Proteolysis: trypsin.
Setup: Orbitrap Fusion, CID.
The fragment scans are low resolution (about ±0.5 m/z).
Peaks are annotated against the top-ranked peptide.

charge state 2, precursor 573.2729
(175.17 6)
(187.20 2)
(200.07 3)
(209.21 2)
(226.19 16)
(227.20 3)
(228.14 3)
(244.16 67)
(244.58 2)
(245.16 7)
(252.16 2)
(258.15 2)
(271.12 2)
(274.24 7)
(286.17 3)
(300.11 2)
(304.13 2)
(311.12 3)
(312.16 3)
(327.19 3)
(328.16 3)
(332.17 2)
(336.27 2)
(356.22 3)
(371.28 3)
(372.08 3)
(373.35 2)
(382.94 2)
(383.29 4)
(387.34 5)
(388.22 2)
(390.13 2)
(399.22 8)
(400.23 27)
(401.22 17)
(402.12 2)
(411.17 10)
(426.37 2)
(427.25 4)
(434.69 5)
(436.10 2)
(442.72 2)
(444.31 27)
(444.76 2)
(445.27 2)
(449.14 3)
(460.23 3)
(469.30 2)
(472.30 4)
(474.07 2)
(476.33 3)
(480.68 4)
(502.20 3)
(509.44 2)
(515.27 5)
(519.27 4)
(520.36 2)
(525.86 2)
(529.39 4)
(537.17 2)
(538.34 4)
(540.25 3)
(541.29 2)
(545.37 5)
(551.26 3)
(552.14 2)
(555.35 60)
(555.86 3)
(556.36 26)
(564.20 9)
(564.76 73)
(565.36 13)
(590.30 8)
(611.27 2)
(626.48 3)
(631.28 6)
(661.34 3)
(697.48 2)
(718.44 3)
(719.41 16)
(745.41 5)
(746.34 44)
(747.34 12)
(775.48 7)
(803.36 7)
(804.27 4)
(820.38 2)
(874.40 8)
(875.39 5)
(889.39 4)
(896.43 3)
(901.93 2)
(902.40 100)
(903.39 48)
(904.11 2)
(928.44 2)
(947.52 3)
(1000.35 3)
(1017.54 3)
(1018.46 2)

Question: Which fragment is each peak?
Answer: 226.19 = y2-18 | 244.16 = y2 | 258.15 = a2 | 286.17 = b2 | 400.23 = y4 | 401.22 = b3 | 402.12 = b3 13C | 502.20 = b4 | 515.27 = y5 | 564.76 = parent-18^2+ | 631.28 = b5 | 745.41 = y7 | 746.34 = b6 | 747.34 = b6 13C | 803.36 = b7 | 804.27 = b7 13C | 902.40 = b8 | 903.39 = b8 13C

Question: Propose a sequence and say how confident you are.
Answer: REDTEDGVPK
Reliability: near certain, 99%

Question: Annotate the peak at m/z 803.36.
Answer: Ion: b7. m/z: 803.36. Corresponds to the first 7 residues (REDTEDG), charge 1+.

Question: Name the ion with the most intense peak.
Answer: The annotation at m/z 902.40 is b8, which stands for the first 8 residues (REDTEDGV), charge 1+.

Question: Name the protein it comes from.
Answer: Rho-GAP domain-containing protein (AB1Y20_014206, A0AB34IFJ1), residues 193 to 202.